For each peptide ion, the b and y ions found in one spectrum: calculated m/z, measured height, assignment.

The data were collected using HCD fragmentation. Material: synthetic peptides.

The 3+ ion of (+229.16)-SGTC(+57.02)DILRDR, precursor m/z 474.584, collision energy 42
-----
175.119 ... 100 "y1"
223.627 ... 2 "y3++"
280.169 ... 5 "y4++"
290.146 ... 14 "y2"
317.202 ... 10 "b1"
336.711 ... 60 "y5++"
374.224 ... 21 "b2"
394.225 ... 3 "y6++"
446.247 ... 1 "y3"
474.240 ... 3 "y7++"
475.271 ... 25 "b3"
524.764 ... 2 "y8++"
553.275 ... 4 "y9++"
559.331 ... 1 "y4"
566.803 ... 2 "b8++"
624.316 ... 4 "b9++"
635.302 ... 5 "b4"
750.329 ... 26 "b5"
863.413 ... 2 "b6"
-----

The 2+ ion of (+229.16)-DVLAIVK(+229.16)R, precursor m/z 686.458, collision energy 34
-----
175.119 ... 39 "y1"
345.197 ... 47 "b1"
444.266 ... 29 "b2"
514.363 ... 100 "y7++"
532.377 ... 4 "y2"
557.350 ... 27 "b3"
599.402 ... 21 "b7++"
628.387 ... 19 "b4"
631.445 ... 7 "y3"
741.471 ... 12 "b5"
744.529 ... 13 "y4"
815.566 ... 26 "y5"
840.539 ... 9 "b6"
928.651 ... 20 "y6"
1027.719 ... 19 "y7"
1197.797 ... 11 "b7"
-----

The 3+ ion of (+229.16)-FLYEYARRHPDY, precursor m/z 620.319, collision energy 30
-----
182.081 ... 3 "y1"
297.108 ... 3 "y2"
377.239 ... 13 "b1"
394.161 ... 39 "y3"
457.733 ... 16 "y7++"
490.323 ... 16 "b2"
531.220 ... 10 "y4"
539.265 ... 100 "y8++"
586.819 ... 6 "b7++"
653.386 ... 16 "b3"
664.869 ... 32 "b8++"
687.321 ... 6 "y5"
741.860 ... 10 "y11++"
782.429 ... 45 "b4"
945.492 ... 3 "b5"
1077.522 ... 3 "y8"
-----

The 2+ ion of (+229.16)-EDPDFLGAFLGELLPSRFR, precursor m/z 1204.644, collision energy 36
-----
175.119 ... 7 "y1"
322.187 ... 5 "y2"
359.213 ... 9 "b1"
474.240 ... 70 "b2"
662.373 ... 6 "y5"
667.883 ... 1 "y11++"
686.319 ... 31 "b4"
731.912 ... 1 "y13++"
775.457 ... 2 "y6"
833.388 ... 7 "b5"
861.988 ... 38 "y15++"
888.541 ... 7 "y7"
919.502 ... 2 "y16++"
946.472 ... 5 "b6"
968.028 ... 100 "y17++"
1003.493 ... 3 "b7"
1025.542 ... 3 "y18++"
1044.054 ... 2 "b17++"
1221.599 ... 3 "b9"
1462.817 ... 3 "y13"
1520.747 ... 3 "b12"
1722.969 ... 3 "y15"
1746.915 ... 2 "b14"
1935.049 ... 2 "y17"
-----

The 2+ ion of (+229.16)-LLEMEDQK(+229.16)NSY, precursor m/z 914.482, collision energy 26
-----
343.254 ... 47 "b1"
456.338 ... 33 "b2"
585.381 ... 40 "b3"
716.421 ... 17 "b4"
723.407 ... 36 "b8++"
740.414 ... 12 "y4"
780.429 ... 42 "b9++"
823.945 ... 42 "b10++"
845.464 ... 20 "b5"
868.473 ... 88 "y5"
960.491 ... 100 "b6"
983.500 ... 27 "y6"
1088.550 ... 9 "b7"
1112.542 ... 22 "y7"
1243.583 ... 38 "y8"
1372.625 ... 32 "y9"
1485.709 ... 48 "y10"
-----

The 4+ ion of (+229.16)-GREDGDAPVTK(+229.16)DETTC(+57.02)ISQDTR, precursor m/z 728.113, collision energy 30
-----
175.119 ... 7 "y1"
276.167 ... 100 "y2"
344.185 ... 60 "b4++"
430.209 ... 87 "b6++"
465.728 ... 13 "b7++"
567.305 ... 13 "b12+++"
606.284 ... 7 "y5"
610.320 ... 7 "b13+++"
719.368 ... 7 "y6"
859.411 ... 7 "b6"
990.499 ... 13 "y15++"
1026.017 ... 13 "y16++"
1027.501 ... 13 "b8"
1081.494 ... 7 "y9"
1112.042 ... 7 "y18++"
1210.537 ... 7 "y10"
-----

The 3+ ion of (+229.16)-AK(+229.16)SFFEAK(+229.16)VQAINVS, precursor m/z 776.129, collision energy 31
-----
205.118 ... 22 "y2"
319.161 ... 11 "y3"
446.786 ... 22 "b4++"
520.321 ... 22 "b5++"
584.842 ... 56 "b6++"
620.361 ... 22 "b7++"
798.990 ... 56 "b8++"
848.524 ... 56 "b9++"
912.553 ... 89 "b10++"
948.072 ... 100 "b11++"
1004.614 ... 78 "b12++"
1061.635 ... 89 "b13++"
-----

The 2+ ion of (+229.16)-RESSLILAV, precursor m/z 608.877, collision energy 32
-----
118.086 ... 5 "y1"
189.123 ... 17 "y2"
302.207 ... 3 "y3"
345.193 ... 2 "b4++"
401.735 ... 14 "b5++"
458.277 ... 60 "b6++"
514.819 ... 100 "b7++"
515.314 ... 44 "b2"
550.337 ... 77 "b8++"
802.462 ... 9 "b5"
915.546 ... 19 "b6"
1028.630 ... 10 "b7"
1099.667 ... 2 "b8"
-----

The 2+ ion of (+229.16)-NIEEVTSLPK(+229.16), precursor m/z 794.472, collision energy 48
-----
344.213 ... 100 "b1"
376.276 ... 22 "y1"
457.297 ... 31 "b2"
473.328 ... 79 "y2"
586.340 ... 49 "b3"
673.445 ... 3 "y4"
715.382 ... 57 "b4"
774.492 ... 3 "y5"
814.451 ... 15 "b5"
915.498 ... 8 "b6"
1002.531 ... 3 "b7"
-----

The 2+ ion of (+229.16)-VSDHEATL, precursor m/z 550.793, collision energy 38
-----
132.102 ... 4 "y1"
233.150 ... 10 "y2"
329.239 ... 3 "b1"
334.682 ... 90 "b4++"
399.203 ... 100 "b5++"
416.271 ... 3 "b2"
434.722 ... 40 "b6++"
485.246 ... 7 "b7++"
531.298 ... 71 "b3"
668.357 ... 26 "b4"
797.399 ... 7 "b5"
868.436 ... 2 "b6"
-----

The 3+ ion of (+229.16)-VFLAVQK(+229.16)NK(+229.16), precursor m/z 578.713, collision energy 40
-----
329.239 ... 100 "b1"
376.276 ... 72 "y1"
424.292 ... 8 "y3++"
476.307 ... 74 "b2"
488.321 ... 20 "y4++"
490.319 ... 44 "y2"
537.855 ... 21 "y5++"
573.374 ... 39 "y6++"
589.391 ... 72 "b3"
622.910 ... 10 "b7++"
629.916 ... 20 "y7++"
660.428 ... 70 "b4"
679.932 ... 10 "b8++"
703.450 ... 53 "y8++"
759.497 ... 34 "b5"
847.577 ... 19 "y3"
887.555 ... 19 "b6"
975.635 ... 22 "y4"
1145.741 ... 17 "y6"
1258.825 ... 6 "y7"
-----

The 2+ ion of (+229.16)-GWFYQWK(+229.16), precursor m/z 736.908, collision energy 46
-----
287.192 ... 100 "b1"
376.276 ... 43 "y1"
473.271 ... 79 "b2"
562.355 ... 26 "y2"
620.339 ... 52 "b3"
690.414 ... 8 "y3"
783.403 ... 18 "b4"
853.477 ... 5 "y4"
911.461 ... 9 "b5"
1000.545 ... 2 "y5"
-----

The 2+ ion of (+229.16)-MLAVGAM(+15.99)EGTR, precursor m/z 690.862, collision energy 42
-----
175.119 ... 71 "y1"
276.167 ... 8 "y2"
333.188 ... 49 "y3"
361.211 ... 100 "b1"
462.231 ... 17 "y4"
474.295 ... 57 "b2"
545.332 ... 69 "b3"
644.400 ... 23 "b4"
701.422 ... 32 "b5"
772.459 ... 19 "b6"
-----